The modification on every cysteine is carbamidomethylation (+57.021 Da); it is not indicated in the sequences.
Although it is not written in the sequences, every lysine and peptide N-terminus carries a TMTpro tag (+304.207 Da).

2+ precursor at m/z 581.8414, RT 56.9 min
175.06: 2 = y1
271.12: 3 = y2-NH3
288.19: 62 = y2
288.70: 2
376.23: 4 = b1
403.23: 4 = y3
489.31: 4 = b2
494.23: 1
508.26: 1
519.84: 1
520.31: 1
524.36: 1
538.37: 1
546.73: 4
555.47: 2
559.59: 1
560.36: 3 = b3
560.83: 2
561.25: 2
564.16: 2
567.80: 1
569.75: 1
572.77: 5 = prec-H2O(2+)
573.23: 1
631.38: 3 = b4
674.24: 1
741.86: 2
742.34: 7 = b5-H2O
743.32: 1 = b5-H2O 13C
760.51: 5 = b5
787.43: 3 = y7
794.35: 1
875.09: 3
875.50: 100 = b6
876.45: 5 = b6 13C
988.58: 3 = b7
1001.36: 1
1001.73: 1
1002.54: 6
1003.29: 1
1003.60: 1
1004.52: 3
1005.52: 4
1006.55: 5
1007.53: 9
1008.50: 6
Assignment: ALAAEDLR
How sure: almost certain
Alternative assignments: none
Formula: C44[13C]7H88N12[15N]2O16
Monoisotopic mass: 1161.6678 Da
Intensity explained: 76%
Bond coverage: 7 of 7
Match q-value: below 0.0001
Protein: Peptidase M20 domain-containing protein 2 (KY5_3422c, A0A291Q9G8)
Residues: 246-253
Observed mass: 1161.668 Da
Order not fixed by the main ion series: none

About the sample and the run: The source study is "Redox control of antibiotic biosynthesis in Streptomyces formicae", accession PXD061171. The sample originates from Streptomyces formicae. Experimental condition: material: whole-cell biomass; medium: SFM agar; time: 5 days growth. Digestion of the proteins employed trypsin. Tandem mass spectra were obtained on Orbitrap Eclipse by means of CID fragmentation. Fragment tolerance: 0.5 m/z.